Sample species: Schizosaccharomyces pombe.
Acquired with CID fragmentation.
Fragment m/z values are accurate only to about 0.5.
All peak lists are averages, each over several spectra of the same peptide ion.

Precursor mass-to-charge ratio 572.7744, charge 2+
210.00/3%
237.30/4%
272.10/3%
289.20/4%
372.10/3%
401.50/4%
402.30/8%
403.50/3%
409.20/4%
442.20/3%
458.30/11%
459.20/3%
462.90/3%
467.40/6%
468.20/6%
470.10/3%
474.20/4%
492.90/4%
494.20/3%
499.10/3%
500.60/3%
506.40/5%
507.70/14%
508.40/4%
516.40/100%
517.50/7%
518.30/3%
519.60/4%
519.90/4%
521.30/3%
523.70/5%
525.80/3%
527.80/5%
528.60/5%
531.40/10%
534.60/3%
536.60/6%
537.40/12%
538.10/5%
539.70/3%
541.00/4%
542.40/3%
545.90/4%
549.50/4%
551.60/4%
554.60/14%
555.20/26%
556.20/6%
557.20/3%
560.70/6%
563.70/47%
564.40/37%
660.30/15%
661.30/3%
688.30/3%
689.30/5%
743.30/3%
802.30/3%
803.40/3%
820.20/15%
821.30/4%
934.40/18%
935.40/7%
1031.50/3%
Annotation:
- y2 +NR, 289.20
- y3 +L, 402.30
- y4 +E, 531.40
- y5 +E, 660.30
- y6 +C[+57.0215], 820.20
- y7 +N, 934.40
- y8 +P, 1031.50
- y8^2, 516.40
- b6, 743.30
- y2-17, 272.10
- y6-18, 802.30
- y8-18^2 or y8-17^2, 507.70
- parent-18^2, 563.70
- y5 M+1, 661.30
- y6 M+1, 821.30
- y7 M+1, 935.40
Plausible peptides:
  LPNC[+57.0215]EELNR [99%]
Theoretical neutral mass: 1143.5343 Da
Explained intensity: 49%
Bonds covered: 7 of 8
Protein: Uncharacterized J domain-containing protein C17A3.05c (pi041, O13633)
Organism: Schizosaccharomyces pombe